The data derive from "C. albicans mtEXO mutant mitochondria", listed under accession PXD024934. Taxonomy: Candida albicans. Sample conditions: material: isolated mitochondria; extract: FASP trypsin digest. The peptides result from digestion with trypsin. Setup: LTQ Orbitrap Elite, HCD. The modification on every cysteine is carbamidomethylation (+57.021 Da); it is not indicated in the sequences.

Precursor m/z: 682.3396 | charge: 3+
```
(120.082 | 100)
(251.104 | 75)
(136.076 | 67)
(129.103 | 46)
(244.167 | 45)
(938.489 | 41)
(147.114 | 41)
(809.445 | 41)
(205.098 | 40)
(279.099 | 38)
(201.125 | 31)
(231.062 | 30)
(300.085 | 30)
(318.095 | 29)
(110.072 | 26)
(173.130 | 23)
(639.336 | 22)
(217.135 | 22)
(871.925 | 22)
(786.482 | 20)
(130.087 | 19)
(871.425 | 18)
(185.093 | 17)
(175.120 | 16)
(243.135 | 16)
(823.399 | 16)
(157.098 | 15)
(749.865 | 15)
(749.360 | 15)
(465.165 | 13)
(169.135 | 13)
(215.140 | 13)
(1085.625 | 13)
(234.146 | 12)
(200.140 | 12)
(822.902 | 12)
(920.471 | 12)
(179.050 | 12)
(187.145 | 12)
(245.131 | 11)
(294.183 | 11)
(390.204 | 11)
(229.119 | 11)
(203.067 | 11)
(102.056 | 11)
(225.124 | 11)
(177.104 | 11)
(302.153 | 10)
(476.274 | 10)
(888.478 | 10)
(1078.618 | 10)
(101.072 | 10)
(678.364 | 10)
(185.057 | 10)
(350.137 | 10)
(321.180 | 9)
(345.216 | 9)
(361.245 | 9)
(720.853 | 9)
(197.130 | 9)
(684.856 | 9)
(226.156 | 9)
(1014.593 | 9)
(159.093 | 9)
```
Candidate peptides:
1) FGVPFGYGGPHAAFFATSSK (high, 90%)
Molecular formula: C99H133N23O25; Precursor mass error: +6.2 ppm; Intensity explained: 37%; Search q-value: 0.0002; Precursor neutral mass: 2043.997 Da
Annotated peaks: 110.072: Imm-H | 120.082: Imm-F | 129.103: y1-H2O | 130.087: y1-NH3 | 136.076: Imm-Y | 147.114: y1 | 177.104: a2 | 205.098: b2 | 234.146: y2 | 302.153: int. PFG | 321.180: y3 | 720.853: y14++ | 749.360: y15++ | 749.865: y15++ isotope | 822.902: y16++ | 823.399: y16++ isotope | 871.425: y17++ | 871.925: y17++ isotope